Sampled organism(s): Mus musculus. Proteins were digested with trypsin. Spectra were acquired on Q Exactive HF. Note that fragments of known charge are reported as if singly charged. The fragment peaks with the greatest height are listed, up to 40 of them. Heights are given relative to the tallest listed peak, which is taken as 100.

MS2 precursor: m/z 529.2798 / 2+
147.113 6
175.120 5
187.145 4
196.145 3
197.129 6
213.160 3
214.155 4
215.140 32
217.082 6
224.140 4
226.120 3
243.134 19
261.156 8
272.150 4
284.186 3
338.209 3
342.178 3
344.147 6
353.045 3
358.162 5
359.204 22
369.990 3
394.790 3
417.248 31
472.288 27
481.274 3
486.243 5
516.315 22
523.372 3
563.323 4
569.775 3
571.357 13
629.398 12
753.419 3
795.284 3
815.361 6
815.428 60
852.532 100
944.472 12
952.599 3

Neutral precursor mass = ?
In daltons, 1056.545, from (m/z − 1.00728) × 2.

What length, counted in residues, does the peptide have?
Peptide length = 9 residues.

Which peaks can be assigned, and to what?
175.120 y1 | 213.160 int. VL | 215.140 a2 | 243.134 b2 | 342.178 y3-17 | 344.147 int. DEV | 358.162 b3 | 359.204 y3 | 472.288 y4 | 571.357 y5 | 815.428 y7 | 944.472 y8

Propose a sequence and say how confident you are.
LEDEVLPSR
Match probability: 99%

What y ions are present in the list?
y1, y3, y4, y5, y7 and y8.

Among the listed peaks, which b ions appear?
b2 and b3.

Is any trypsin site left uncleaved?
No site was missed.

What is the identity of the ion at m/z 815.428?
m/z 815.428 corresponds to y7, i.e. the last 7 residues (DEVLPSR), charge 1+.